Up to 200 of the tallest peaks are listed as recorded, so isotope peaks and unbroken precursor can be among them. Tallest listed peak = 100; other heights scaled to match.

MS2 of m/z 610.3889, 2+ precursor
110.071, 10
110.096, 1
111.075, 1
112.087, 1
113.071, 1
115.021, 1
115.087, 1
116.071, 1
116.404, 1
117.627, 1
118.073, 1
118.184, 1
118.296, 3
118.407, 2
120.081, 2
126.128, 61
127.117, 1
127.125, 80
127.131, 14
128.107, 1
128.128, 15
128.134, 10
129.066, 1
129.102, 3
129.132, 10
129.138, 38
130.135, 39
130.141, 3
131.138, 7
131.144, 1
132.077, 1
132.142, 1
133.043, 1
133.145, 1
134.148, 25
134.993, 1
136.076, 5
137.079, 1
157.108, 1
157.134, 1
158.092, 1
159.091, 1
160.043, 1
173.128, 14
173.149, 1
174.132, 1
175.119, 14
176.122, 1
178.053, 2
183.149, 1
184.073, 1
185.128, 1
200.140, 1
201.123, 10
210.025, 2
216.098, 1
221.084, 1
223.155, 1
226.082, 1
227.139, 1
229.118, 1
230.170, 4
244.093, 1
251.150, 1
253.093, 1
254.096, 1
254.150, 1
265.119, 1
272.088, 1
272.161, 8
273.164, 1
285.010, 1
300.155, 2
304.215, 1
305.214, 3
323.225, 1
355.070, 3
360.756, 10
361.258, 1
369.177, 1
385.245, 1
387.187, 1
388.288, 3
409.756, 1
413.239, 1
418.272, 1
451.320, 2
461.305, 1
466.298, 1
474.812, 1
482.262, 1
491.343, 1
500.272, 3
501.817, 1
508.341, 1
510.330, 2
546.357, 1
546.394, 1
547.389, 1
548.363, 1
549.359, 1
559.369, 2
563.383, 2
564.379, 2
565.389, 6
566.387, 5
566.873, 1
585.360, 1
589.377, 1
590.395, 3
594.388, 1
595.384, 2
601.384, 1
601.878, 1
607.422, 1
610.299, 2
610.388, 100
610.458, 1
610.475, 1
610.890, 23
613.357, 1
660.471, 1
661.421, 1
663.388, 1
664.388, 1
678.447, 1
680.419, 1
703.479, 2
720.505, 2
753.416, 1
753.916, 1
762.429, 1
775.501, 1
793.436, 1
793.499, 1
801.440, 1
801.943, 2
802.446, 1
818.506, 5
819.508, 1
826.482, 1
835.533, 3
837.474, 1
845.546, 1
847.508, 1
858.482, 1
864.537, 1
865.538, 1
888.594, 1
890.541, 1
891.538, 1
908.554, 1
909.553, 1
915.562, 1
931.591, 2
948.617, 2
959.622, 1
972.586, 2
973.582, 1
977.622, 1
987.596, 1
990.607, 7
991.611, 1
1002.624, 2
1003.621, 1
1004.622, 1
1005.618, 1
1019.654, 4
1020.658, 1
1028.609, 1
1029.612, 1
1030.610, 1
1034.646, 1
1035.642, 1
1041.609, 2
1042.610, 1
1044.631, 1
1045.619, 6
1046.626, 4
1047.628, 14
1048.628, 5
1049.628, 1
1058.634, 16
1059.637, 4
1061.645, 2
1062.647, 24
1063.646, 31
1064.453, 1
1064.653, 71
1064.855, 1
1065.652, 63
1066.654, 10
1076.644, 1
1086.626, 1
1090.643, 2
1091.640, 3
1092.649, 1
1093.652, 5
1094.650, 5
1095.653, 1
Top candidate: SLALDLK[+304.2071]R
Reliability: low
Alternative assignments: SIALDIK[+304.2071]R (low)
Leucine and isoleucine cannot be told apart here.
Labelled peaks for the leading candidate: 112.09 (imm(R-NH3)), 126.13 (reporter ion), 127.13 (reporter ion), 127.13 (reporter ion), 128.13 (reporter ion), 128.13 (reporter ion), 129.13 (reporter ion), 129.14 (reporter ion), 130.14 (reporter ion), 130.14 (reporter ion), 131.14 (reporter ion), 131.14 (reporter ion), 132.14 (reporter ion), 133.15 (reporter ion), 134.15 (reporter ion), 157.11 (y1-H2O), 158.09 (y1-NH3), 173.13 (a2), 174.13 (a2 M+1), 175.12 (y1), 176.12 (y1 M+1), 201.12 (b2), 254.15 (b3-H2O), 272.16 (b3), 273.16 (b3 M+1), 300.16 (internal ALD), 305.21 (tag ion), 385.25 (b4), 409.76 (y4-NH3²⁺), 413.24 (internal LALD), 418.27 (y4²⁺), 466.30 (y5-NH3²⁺), 474.81 (y5²⁺), 482.26 (b5-H2O), 500.27 (b5), 501.82 (y6-NH3²⁺), 510.33 (y6²⁺), 566.87 (y7²⁺), 585.36 (a6), 590.40 (y2-NH3), 601.38 (precursor-H2O²⁺), 601.88 (precursor-NH3²⁺), 607.42 (y2), 610.39 (precursor²⁺), 610.89 (precursor²⁺ M+1), 613.36 (b6), 661.42 (internal DLK[+304.2071]), 703.48 (y3-NH3), 720.51 (y3), 818.51 (y4-NH3), 819.51 (y4-NH3 M+1), 835.53 (y4), 931.59 (y5-NH3), 948.62 (y5), 1002.62 (y6-NH3), 1003.62 (y6-NH3 M+1), 1019.65 (y6), 1020.66 (y6 M+1)

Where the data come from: Organisms in this study: Acyrthosiphon pisum and Mus musculus. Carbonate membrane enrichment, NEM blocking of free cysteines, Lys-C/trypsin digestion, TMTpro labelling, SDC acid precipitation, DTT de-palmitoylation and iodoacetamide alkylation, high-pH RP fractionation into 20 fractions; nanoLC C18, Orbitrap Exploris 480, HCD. Conditions of this sample: material: tissue membrane protein fraction (pooled TMT mix of six tissues); tmt channels: kidney, heart, brain, liver, brown adipose tissue, white adipose tissue (2 replicates each), tissue mixture; extract: SDC-ACE enriched de-palmitoylated peptides; method: TMTpro labelling, high pH RP fractionation, Orbitrap Exploris 480, HCD; fraction: high pH fraction 04. The peptides come from proteins digested with trypsin. Fragmentation was carried out by HCD.